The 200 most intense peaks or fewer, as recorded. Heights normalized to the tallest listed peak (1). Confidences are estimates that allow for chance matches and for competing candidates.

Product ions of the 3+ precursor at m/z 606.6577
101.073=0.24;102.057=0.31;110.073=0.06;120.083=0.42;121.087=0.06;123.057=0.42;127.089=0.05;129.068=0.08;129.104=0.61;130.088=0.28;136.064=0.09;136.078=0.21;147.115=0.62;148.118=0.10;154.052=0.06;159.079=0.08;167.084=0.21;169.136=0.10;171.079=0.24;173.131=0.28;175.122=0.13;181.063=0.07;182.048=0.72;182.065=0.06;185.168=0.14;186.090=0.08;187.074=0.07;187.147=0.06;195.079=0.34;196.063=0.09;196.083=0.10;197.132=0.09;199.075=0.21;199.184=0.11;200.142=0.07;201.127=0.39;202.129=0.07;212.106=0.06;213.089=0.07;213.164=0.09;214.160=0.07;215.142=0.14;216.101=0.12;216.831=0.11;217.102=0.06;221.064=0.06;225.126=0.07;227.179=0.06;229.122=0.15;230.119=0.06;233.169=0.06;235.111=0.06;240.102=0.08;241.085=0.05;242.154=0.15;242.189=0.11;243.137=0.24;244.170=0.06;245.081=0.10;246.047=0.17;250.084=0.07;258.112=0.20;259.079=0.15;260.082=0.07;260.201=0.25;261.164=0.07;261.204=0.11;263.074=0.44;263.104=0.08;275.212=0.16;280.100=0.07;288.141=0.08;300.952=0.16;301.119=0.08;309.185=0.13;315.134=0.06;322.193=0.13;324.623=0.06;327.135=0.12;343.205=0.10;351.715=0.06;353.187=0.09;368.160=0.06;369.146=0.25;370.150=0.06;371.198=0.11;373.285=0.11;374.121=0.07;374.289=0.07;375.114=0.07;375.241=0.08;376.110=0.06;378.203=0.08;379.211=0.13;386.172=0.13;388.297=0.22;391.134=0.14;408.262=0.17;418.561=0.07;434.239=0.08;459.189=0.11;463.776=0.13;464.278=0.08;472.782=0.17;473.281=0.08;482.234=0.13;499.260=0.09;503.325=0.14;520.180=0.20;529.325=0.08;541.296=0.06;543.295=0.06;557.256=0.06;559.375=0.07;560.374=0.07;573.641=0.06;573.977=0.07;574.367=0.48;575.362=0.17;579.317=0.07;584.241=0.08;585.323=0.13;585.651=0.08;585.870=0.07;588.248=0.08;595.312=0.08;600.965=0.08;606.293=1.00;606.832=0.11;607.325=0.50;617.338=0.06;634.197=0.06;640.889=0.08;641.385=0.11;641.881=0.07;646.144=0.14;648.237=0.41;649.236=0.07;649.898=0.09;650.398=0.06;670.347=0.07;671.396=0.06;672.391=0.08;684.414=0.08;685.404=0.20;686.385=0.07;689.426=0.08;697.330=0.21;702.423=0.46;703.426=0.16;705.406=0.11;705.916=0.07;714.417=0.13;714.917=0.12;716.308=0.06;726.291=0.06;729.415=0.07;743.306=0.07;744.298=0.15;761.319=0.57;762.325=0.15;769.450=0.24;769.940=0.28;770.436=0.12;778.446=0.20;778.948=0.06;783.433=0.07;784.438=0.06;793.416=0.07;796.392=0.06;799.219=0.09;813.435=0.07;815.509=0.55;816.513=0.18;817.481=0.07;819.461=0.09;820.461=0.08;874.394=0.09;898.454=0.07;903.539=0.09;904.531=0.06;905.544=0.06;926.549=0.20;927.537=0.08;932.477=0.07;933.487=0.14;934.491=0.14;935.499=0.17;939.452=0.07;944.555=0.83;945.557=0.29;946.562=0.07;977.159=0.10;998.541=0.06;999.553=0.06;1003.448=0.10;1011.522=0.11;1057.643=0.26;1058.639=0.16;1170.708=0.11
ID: DM(+15.99)QEQLIELQADLKK (99%)
Mods: oxidation on M2; Calculated monoisotopic mass: 1816.9241 Da; Error: +14.9 ppm; Bonds covered: 13 of 14; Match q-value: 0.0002; Protein: Quaternary amine transport ATP-binding protein (opuAA, A0A1D2KA31); Taxon: Brochothrix thermosphacta; Precursor neutral mass: 1816.951 Da; Order not shown by the fragments: D1-M2
Fragment assignments: 101.073: Imm-Q | 102.057: Imm-E | 129.104: y1-18 | 130.088: y1-17 | 147.115: y1 | 148.118: y1 13C | 199.075: b2-64 | 263.074: b2 | 275.212: y2 | 315.134: int. QAD | 327.135: b3-64 | 343.205: y6-17^2+ | 351.715: y6^2+ | 353.187: int. EQL-18 | 368.160: int. QEQ-18 | 371.198: int. EQL | 386.172: int. QEQ | 388.297: y3 | 391.134: b3 | 408.262: y7^2+ | 463.776: y8-18^2+ | 464.278: y8-18^2+ 13C | 472.782: y8^2+ | 473.281: y8^2+ 13C | 499.260: int. QEQL | 503.325: y4 | 520.180: b4 | 529.325: y9^2+ | 574.367: y5 | 584.241: b5-64 | 585.323: precursor-64^3+ | 585.870: y10^2+ | 640.889: y11-18^2+ | 641.385: y11-17^2+ | 641.881: y11-17^2+ 13C | 648.237: b5 | 649.236: b5 13C | 649.898: y11^2+ | 650.398: y11^2+ 13C | 684.414: y6-18 | 685.404: y6-17 | 702.423: y6 | 703.426: y6 13C | 705.406: y12-18^2+ | 705.916: y12-17^2+ | 714.417: y12^2+ | 714.917: y12^2+ 13C | 743.306: b6-18 | 744.298: b6-17 | 761.319: b6 | 762.325: b6 13C | 769.450: y13-18^2+ | 769.940: y13-17^2+ | 770.436: y13-17^2+ 13C | 778.446: y13^2+ | 778.948: y13^2+ 13C | 815.509: y7 | 816.513: y7 13C | 874.394: b7 | 926.549: y8-18 | 927.537: y8-17 | 939.452: b8-64 | 944.555: y8 | 945.557: y8 13C | 946.562: y8 13C2 | 1003.448: b8 | 1057.643: y9 | 1058.639: y9 13C | 1170.708: y10

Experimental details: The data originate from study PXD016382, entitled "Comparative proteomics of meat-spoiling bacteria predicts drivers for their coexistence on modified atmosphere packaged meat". Sample details: material: bacterial cells; medium: meat simulation medium; time: exponential growth phase. Digestion protease: trypsin. Fragmentation: HCD; instrument: Q Exactive HF-X.